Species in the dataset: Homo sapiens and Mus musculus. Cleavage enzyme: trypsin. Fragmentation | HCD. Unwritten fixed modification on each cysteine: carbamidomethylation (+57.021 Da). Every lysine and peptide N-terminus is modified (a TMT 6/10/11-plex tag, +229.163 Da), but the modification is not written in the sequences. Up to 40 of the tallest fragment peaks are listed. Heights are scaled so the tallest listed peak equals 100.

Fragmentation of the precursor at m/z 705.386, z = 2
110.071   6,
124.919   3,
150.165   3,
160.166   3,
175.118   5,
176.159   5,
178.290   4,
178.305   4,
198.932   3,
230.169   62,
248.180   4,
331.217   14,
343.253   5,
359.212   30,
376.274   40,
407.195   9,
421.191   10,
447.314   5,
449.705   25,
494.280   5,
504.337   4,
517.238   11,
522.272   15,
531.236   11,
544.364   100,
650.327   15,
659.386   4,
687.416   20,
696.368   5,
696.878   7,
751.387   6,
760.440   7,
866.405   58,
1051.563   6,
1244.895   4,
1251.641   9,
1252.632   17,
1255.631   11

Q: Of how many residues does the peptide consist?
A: Residues: 8.

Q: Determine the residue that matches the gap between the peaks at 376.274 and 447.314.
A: Delta = 71.040; match: alanine (A) (residue mass 71.037).

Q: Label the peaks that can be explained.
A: y3+ at 544.364; whole tag at 230.169; b5+ at 866.405; y1+ at 376.274; b1+ at 359.212; b3+ at 650.327; b2+ at 522.272; a1+ at 331.217; parent-NH3++ at 696.878; y5+ at 760.440; y7+ at 1051.563; b4+ at 751.387; a2+ at 494.280; y2+ at 447.314; y4+ at 659.386

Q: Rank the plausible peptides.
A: EYQTDPAK
Match probability: 0.99